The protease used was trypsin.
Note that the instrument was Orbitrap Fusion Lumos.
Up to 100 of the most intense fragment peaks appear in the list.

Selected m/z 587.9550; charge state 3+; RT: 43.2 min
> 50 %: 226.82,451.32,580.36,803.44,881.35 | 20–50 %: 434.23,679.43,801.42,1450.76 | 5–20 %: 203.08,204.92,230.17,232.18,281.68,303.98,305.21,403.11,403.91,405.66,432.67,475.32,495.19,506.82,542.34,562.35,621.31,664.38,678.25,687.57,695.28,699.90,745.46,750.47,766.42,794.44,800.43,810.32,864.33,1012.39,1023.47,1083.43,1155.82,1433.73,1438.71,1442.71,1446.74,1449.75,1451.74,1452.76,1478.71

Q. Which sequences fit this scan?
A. WEHNQDAMAVEK(+304.21)
Conf.: 99%

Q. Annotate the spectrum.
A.
203.08,int(AM)
281.68,y2-H2O(2+)
305.21,cleaved tag
405.66,b6(2+)
432.67,b7-NH3(2+)
451.32,y1
495.19,int(HNQD)
562.35,y2-H2O
580.36,y2
679.43,y3
750.47,y4
810.32,b6
864.33,b7-NH3
881.35,b7
1012.39,b8
1083.43,b9
1446.74,y10

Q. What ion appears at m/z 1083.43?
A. m/z 1083.43 = b9; the first 9 residues (WEHNQDAMA), charge 1+.